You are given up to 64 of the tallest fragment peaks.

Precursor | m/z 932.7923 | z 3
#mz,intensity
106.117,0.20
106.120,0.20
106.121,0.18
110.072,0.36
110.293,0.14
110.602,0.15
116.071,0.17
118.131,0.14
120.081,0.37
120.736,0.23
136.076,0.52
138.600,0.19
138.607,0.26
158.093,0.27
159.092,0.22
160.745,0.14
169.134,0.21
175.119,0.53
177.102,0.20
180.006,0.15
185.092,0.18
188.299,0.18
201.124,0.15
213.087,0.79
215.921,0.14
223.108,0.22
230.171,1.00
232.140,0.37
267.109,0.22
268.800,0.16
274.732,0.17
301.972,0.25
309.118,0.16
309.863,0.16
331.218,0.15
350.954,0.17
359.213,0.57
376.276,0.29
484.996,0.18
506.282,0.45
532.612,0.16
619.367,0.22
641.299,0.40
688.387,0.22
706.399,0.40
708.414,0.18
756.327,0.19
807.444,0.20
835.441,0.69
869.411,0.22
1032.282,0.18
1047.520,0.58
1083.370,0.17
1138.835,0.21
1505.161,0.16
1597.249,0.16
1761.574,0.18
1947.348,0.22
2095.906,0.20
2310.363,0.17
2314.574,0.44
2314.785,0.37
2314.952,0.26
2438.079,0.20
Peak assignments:
ion	m/z
y1	175.119
y5	641.299
y6	756.327
y7	869.411
b1	359.213
b2	506.282
b3	619.367
b4	706.399
b5	835.441
b7	1047.520
y1-NH3	158.093
b4-H2O	688.387
a1	331.218
a5	807.444
imm(H)	110.072
imm(F)	120.081
imm(Y)	136.076
tag ion	230.171
Likeliest peptide: [TMT6plex]-EFLSEPDLASYSVM[Oxidation]IIDEAHER (fairly confident, 90%)
Theoretical neutral mass: 2795.3527 Da | Bonds covered: 10 of 21 | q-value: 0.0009 | Protein match: RNA helicase (l(2)37Cb, Q9VIZ3) | Measured neutral mass: 2795.355 Da | Order not shown by the fragments: P6-D7, L8-I15, E18-E21

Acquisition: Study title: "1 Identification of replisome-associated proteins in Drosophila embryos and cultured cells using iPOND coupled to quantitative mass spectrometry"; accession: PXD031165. Sample: Drosophila melanogaster. Peptides were generated by digestion with trypsin. Dissociation method: HCD.